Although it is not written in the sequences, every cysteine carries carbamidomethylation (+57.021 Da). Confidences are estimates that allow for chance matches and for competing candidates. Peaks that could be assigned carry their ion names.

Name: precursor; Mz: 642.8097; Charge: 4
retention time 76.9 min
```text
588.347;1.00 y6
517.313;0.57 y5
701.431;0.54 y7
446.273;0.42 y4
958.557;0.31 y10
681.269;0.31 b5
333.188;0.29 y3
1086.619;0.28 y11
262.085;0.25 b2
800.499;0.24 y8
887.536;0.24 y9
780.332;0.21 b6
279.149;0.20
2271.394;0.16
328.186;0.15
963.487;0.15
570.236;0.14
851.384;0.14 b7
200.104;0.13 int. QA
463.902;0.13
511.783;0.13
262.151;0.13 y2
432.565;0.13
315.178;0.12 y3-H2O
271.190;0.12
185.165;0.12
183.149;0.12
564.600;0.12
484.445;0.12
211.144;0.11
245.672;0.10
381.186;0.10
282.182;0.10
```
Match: TCYQQVADENCLQASVIAALASR - secure, 99%
PTMs: only the fixed ones
Molecular formula: C106H174N32O38S2
Backbone bonds with an ion: 14 of 22
Source protein: Lysozyme g (RRG08_042267, A0AAE1E051)
Residues the ladder does not order: T1-C2, Y3-Q5, D8-L12, S22-R23

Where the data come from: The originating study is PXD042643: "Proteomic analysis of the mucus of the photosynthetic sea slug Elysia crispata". Sample from Elysia crispata. Sample conditions: material: mucus; time: adult. The digest was prepared with trypsin. Instrument and fragmentation method: Q Exactive, HCD.